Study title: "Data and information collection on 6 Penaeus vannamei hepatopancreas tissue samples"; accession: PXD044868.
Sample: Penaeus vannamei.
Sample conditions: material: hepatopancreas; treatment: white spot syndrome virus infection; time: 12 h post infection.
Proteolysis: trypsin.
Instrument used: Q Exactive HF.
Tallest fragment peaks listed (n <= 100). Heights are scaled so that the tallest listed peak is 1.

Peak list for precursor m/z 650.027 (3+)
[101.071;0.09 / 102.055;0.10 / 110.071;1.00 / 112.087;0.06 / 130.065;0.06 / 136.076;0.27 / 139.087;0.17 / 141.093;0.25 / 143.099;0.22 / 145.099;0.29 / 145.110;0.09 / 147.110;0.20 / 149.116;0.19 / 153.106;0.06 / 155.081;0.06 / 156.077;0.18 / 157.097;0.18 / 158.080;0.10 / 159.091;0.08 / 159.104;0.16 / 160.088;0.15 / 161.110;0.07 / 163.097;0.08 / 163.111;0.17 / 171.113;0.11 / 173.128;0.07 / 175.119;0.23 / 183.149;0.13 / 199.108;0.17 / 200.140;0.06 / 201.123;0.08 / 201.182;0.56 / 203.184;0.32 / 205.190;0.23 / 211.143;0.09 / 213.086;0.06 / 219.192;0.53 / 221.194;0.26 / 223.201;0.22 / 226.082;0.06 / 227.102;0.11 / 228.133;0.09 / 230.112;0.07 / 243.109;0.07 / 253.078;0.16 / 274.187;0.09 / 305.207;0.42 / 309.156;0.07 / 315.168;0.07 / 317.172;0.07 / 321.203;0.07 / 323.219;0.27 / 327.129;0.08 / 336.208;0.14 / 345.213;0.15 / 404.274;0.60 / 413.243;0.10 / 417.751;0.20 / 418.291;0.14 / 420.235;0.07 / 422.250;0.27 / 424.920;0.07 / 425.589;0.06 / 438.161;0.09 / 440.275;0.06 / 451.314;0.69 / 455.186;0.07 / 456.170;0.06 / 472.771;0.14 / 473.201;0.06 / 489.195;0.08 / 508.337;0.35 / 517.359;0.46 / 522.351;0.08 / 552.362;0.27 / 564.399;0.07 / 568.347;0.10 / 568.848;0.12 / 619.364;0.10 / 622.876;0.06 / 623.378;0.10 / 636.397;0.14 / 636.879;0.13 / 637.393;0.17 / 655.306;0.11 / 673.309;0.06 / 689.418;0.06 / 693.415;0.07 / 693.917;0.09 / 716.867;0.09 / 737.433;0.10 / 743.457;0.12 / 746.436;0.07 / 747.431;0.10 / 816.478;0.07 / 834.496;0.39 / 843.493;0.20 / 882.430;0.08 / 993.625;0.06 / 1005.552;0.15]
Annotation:
- 451.314: y1
- 508.337: y2
- 636.397: y3
- 737.433: y4
- 834.496: y5
- 417.751: y5²⁺
- 243.109: b2
- 473.201: b4
- 673.309: b6
- 619.364: y3-NH3
- 816.478: y5-H2O
- 226.082: b2-NH3
- 327.129: b3-NH3
- 455.186: b4-H2O
- 456.170: b4-NH3
- 655.306: b6-H2O
- 882.430: b8-H2O
- 101.071: a1
- 102.055: immonium E
Candidates, best first:
1. QNTEISINLTPTQGK[+304.2054] (confidence 0.99)
Chemical formula: C76[13C]7H142N23[15N]O29; Cleavages seen: 8 of 14; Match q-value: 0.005